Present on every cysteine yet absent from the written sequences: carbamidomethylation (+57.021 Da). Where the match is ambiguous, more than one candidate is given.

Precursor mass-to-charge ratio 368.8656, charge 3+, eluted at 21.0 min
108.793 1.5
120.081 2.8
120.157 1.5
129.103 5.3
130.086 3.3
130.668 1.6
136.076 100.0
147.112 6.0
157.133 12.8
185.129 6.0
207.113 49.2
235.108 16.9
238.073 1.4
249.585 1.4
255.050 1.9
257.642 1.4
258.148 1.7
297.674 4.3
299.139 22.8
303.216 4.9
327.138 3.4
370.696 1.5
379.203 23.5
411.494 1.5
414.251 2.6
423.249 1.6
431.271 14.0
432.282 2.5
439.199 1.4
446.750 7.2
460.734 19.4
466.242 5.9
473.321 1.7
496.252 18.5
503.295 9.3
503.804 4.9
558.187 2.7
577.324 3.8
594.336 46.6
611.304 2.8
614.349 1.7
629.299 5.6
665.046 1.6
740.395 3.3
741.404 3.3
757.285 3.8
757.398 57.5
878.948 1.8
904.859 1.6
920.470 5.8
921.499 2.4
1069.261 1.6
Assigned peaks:
mz,ion
147.112,y(1) +K
303.216,y(2) +R
431.271,y(3) +Q
594.336,y(4) +Y
297.674,y(4) 2+
757.398,y(5) +Y
379.203,y(5) 2+
920.470,y(6) +Y
460.734,y(6) 2+
496.252,y(7) 2+ +A
185.129,b(2) +LA
129.103,y(1)-H2O
130.086,y(1)-NH3
414.251,y(3)-NH3
370.696,y(5)-NH3 2+
157.133,a(2)
207.113,int AY-CO
235.108,int AY
136.076,imm. Y
Suggested sequence: LAYYYQRK
Chance of being right: 0.99
Mods: none
Error: -1.3 ppm
Intensity explained: 78%
Protein match: Signal recognition particle subunit SRP54 (SRP54, P61011)
Position in protein: 121-128
Organism: Homo sapiens
Measured neutral mass: 1103.575 Da

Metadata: The sample analysed here came from Homo sapiens. Enzymatic digestion was performed using trypsin. Precursors were fragmented using HCD.